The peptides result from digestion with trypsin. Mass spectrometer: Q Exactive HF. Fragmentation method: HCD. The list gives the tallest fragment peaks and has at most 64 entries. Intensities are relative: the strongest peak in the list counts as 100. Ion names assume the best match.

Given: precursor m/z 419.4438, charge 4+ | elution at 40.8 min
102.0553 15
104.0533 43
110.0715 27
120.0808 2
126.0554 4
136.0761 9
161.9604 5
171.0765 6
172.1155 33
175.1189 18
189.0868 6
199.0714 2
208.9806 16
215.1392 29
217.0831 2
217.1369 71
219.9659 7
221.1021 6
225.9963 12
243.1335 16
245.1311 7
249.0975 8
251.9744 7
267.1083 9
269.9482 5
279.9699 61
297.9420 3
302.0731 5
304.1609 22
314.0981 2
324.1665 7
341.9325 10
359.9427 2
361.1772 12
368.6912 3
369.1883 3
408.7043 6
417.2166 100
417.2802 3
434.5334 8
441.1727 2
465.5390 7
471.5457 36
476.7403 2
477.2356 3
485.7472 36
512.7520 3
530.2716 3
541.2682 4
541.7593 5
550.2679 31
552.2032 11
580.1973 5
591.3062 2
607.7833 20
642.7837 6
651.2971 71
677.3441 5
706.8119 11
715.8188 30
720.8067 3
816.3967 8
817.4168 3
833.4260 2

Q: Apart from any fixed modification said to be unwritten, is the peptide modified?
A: None.

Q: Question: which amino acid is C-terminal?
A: R (arginine).

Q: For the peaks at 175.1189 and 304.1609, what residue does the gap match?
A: The spacing comes out at 129.0420. That corresponds to glutamate (E), residue mass 129.0426.

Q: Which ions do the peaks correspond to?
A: {"y(1) +R": 175.1189, "y(2) +E": 304.1609, "y(5)^2 +FRE": 368.6912, "y(6) +P": 833.4260, "y(6)^2": 417.2166, "y(7)^2 +H": 485.7472, "y(7)^3": 324.1665, "y(8)^2 +E": 550.2679, "y(9)^2 +D": 607.7833, "y(10)^2 +S": 651.2971, "y(10)^3": 434.5334, "y(11)^2 +E": 715.8188, "b(2) +ML": 245.1311, "y(6)-17": 816.3967, "y(6)-17^2": 408.7043, "y(7)-18^2": 476.7403, "y(7)-17^2": 477.2356, "y(8)-17^2": 541.7593, "y(10)-17^2": 642.7837, "y(11)-18^2": 706.8119, "a(2)": 217.1369, "ES-28 internal": 189.0868, "ES-18 internal": 199.0714, "LE-28 internal": 215.1392, "ES internal": 217.0831, "LE internal": 243.1335, "EH-18 internal": 249.0975, "EH internal": 267.1083, "PFRE internal": 530.2716, "Imm-E": 102.0553, "Imm-M": 104.0533, "Imm-H": 110.0715, "Imm-F": 120.0808}

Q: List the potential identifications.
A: MLESDEHPFREER
ID confidence: near certain, 99%
Not ruled out: nothing close